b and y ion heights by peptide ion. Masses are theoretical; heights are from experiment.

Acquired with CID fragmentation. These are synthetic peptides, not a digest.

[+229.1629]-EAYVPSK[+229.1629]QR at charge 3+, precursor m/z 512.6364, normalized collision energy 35
593.313 <100> b(3) / 681.395 <96> b(8)²⁺ / 692.382 <86> b(4) / 422.764 <58> y(5)²⁺ / 589.348 <42> y(8)²⁺ / 617.366 <38> b(7)²⁺
844.520 <38> y(5) / 430.250 <29> b(2) / 175.119 <23> y(1) / 359.213 <23> b(1) / 472.298 <17> y(6)²⁺ / 553.830 <16> y(7)²⁺
330.721 <13> y(3)²⁺ / 303.178 <4> y(2) / 660.435 <4> y(3) / 374.237 <3> y(4)²⁺ / 747.467 <3> y(4) / 943.589 <3> y(6)
789.434 <1> b(5) / 876.466 <1> b(6) / 1106.652 <1> y(7) / 1177.689 <1> y(8)

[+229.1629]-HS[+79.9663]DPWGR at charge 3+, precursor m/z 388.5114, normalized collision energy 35
325.131 <100> b(3)²⁺ / 515.273 <71> y(4) / 258.140 <55> y(4)²⁺ / 649.254 <16> b(3) / 418.220 <11> y(3) / 367.229 <9> b(1)
232.140 <5> y(2) / 184.118 <3> b(1)²⁺ / 267.617 <3> b(2)²⁺ / 315.653 <3> y(5)²⁺ / 373.657 <3> b(4)²⁺ / 175.119 <2> y(1)
630.299 <2> y(5) / 466.697 <1> b(5)²⁺ / 495.208 <1> b(6)²⁺

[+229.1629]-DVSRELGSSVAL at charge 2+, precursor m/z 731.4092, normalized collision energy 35
665.862 <100> b(11)²⁺ / 630.343 <74> b(10)²⁺ / 580.809 <66> b(9)²⁺ / 1117.621 <24> y(11) / 345.197 <22> b(1) / 1018.553 <11> y(10)
444.266 <7> b(2) / 537.293 <7> b(8)²⁺ / 687.399 <7> b(4) / 493.777 <6> b(7)²⁺ / 816.441 <6> b(5) / 1160.611 <6> b(9)
1259.679 <6> b(10) / 465.266 <5> b(6)²⁺ / 929.525 <5> b(6) / 986.547 <4> b(7) / 531.298 <3> b(3) / 931.521 <3> y(9)
1073.579 <3> b(8) / 559.314 <2> y(11)²⁺ / 646.377 <2> y(7) / 1330.716 <2> b(11) / 476.271 <1> y(5) / 775.420 <1> y(8)

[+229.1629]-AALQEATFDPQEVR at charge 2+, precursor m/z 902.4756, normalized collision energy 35
628.341 <100> y(5) / 1176.610 <89> b(9) / 742.430 <9> b(5) / 813.467 <8> b(6) / 613.387 <7> b(4) / 1062.521 <6> y(9)
743.368 <5> y(6) / 485.328 <4> b(3) / 372.244 <3> b(2) / 914.514 <3> b(7) / 991.484 <3> y(8) / 1061.583 <3> b(8)
1191.564 <3> y(10) / 1319.623 <3> y(11) / 274.187 <2> y(2) / 301.207 <2> b(1) / 1432.707 <2> y(12) / 1530.764 <2> b(12)
1503.744 <1> y(13)

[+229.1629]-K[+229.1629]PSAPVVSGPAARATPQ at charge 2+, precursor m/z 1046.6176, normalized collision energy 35
1505.807 <100> y(16) / 587.428 <68> b(1) / 1250.685 <26> y(13) / 925.057 <19> b(15)²⁺ / 842.550 <13> b(4) / 955.496 <10> y(10)
1137.740 <10> b(7) / 839.014 <8> b(13)²⁺ / 868.464 <7> y(9) / 973.583 <6> b(16)²⁺ / 753.407 <5> y(16)²⁺ / 771.513 <5> b(3)
874.533 <5> b(14)²⁺ / 1224.772 <5> b(8) / 760.964 <4> b(12)²⁺ / 1321.722 <4> y(14) / 725.445 <3> b(11)²⁺ / 811.442 <3> y(8)
1054.564 <3> y(11) / 1281.793 <3> b(9) / 641.400 <2> b(9)²⁺ / 1408.754 <2> y(15) / 572.315 <1> y(5) / 612.889 <1> b(8)²⁺
643.352 <1> y(6) / 939.603 <1> b(5) / 1038.671 <1> b(6) / 1449.883 <1> b(11) / 1520.920 <1> b(12)